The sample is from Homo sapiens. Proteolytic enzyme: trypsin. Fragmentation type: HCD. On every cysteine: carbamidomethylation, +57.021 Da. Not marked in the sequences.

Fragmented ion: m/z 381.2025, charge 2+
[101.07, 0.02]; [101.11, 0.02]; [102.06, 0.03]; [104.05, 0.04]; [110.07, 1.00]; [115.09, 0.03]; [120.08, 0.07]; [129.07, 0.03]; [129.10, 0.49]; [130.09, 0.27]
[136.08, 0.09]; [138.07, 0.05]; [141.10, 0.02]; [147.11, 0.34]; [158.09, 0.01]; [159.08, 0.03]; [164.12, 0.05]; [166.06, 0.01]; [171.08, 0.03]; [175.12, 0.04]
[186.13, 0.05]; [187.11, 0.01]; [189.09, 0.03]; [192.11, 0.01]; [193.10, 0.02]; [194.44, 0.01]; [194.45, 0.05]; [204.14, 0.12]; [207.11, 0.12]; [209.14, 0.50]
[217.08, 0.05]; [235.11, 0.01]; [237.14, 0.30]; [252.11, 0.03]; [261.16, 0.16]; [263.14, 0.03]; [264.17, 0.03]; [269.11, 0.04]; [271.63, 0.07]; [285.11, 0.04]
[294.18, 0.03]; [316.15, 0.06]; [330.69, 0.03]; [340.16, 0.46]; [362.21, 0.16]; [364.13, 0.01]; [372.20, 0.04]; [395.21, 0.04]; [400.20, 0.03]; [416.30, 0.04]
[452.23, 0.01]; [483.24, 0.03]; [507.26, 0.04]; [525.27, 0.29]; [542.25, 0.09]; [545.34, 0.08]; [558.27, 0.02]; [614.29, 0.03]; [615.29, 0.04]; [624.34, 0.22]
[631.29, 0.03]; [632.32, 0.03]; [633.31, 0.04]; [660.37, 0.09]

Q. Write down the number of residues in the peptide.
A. It has 7 residues.

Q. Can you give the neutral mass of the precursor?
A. The value is 760.390 Da, the product of (m/z − 1.00728) and 2.

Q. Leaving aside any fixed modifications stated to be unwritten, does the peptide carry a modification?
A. None to report.

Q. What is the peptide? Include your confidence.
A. HVYTGGK
Chance of being right: 99%

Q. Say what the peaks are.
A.
110.07 → immonium H
209.14 → a(2)+
129.10 → y(1)-H2O+
147.11 → y(1)+
237.14 → b(2)+
525.27 → y(5)+
130.09 → y(1)-NH3+
624.34 → y(6)+
261.16 → y(3)+
362.21 → y(4)+
204.14 → y(2)+
136.08 → immonium Y
186.13 → y(2)-H2O+
615.29 → b(6)+
372.20 → p-H2O++
507.26 → y(5)-H2O+
483.24 → b(4)-H2O+
159.08 → internal TG
400.20 → b(3)+
263.14 → y(5)++
101.11 → immonium K
558.27 → b(5)+
187.11 → y(2)-NH3+

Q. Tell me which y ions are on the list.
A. y1, y2, y3, y4, y5 and y6.

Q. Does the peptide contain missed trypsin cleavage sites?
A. Missed cleavages: none.